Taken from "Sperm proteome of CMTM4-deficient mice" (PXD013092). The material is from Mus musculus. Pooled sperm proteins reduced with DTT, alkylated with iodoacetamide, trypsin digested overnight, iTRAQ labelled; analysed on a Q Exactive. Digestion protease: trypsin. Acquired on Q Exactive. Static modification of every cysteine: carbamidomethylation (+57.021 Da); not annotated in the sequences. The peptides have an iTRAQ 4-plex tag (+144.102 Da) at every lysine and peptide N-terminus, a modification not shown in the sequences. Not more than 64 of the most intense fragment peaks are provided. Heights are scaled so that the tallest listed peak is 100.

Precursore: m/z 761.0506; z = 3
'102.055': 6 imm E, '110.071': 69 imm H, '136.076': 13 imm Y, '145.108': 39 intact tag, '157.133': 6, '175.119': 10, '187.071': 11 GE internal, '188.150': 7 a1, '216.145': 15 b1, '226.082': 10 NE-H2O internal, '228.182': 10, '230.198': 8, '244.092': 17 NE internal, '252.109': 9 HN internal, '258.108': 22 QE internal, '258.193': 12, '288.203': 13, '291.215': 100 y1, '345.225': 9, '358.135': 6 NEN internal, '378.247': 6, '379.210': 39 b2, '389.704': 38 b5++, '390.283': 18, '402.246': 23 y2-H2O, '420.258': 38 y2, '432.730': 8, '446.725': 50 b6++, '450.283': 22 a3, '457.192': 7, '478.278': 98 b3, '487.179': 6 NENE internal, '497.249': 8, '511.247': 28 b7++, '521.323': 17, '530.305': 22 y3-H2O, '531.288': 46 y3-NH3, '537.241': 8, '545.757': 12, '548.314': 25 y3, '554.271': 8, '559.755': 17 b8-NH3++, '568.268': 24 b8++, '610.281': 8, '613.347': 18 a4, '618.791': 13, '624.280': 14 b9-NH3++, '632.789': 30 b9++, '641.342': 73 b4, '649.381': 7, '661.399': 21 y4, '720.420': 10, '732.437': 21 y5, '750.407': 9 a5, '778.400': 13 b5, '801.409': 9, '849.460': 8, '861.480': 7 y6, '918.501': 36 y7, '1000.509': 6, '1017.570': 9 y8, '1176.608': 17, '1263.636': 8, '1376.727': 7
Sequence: AYVYHNENEVGEAIQEK
P(correct): 99%
Runners-up: nothing close
Modified residues: only the fixed ones; Chemical formula: C95[13C]6H153N25[15N]2O33; Calculated mass: 2280.1266 Da; Share of listed intensity explained: 81%; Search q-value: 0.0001; Protein match: Aldo-keto reductase family 1 member B7 (Akr1b7, P21300); Protein's organism: Mus musculus; Peptide ends: one end was not made by the enzyme